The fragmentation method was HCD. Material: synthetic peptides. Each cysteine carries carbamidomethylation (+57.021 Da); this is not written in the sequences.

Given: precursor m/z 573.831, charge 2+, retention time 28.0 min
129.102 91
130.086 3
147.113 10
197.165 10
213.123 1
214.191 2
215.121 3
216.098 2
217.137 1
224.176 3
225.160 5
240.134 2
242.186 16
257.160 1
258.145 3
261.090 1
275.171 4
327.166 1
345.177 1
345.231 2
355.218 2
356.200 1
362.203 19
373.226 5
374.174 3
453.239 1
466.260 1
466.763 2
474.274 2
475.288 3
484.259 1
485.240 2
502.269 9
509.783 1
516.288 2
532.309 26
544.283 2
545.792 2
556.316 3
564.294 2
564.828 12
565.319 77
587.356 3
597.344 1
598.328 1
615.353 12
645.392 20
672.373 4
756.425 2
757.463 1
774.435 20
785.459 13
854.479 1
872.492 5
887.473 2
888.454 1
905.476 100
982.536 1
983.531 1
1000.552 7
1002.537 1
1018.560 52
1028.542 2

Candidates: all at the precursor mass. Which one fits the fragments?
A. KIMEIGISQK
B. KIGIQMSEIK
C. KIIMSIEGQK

Option A. Matches (b and y ions) = 19 for A, 8 for B and 9 for C.

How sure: 99%
Marked peaks: 129.102 is y1-H2O, 130.086 is y1-NH3, 147.113 is y1, 214.191 is a2, 216.098 is internal-SQ, 224.176 is b2-H2O, 225.160 is b2-NH3, 242.186 is b2, 257.160 is y2-H2O, 258.145 is y2-NH3, 261.090 is internal-ME, 275.171 is y2, 345.177 is y3-NH3, 345.231 is a3, 355.218 is b3-H2O, 356.200 is b3-NH3, 362.203 is y3, 373.226 is b3, 374.174 is internal-IME, 453.239 is y8^2, 474.274 is a4, 475.288 is y4, 484.259 is b4-H2O, 485.240 is b4-NH3, 502.269 is b4, 509.783 is y9^2, 532.309 is y5, 564.828 is prec-H2O^2, 565.319 is prec-NH3^2, 587.356 is a5, 597.344 is b5-H2O, 598.328 is b5-NH3, 615.353 is b5, 645.392 is y6, 672.373 is b6, 756.425 is y7-H2O, 757.463 is a7, 774.435 is y7, 785.459 is b7, 854.479 is b8-H2O, 872.492 is b8, 887.473 is y8-H2O, 888.454 is y8-NH3, 905.476 is y8, 982.536 is b9-H2O, 983.531 is b9-NH3, 1000.552 is b9, 1018.560 is y9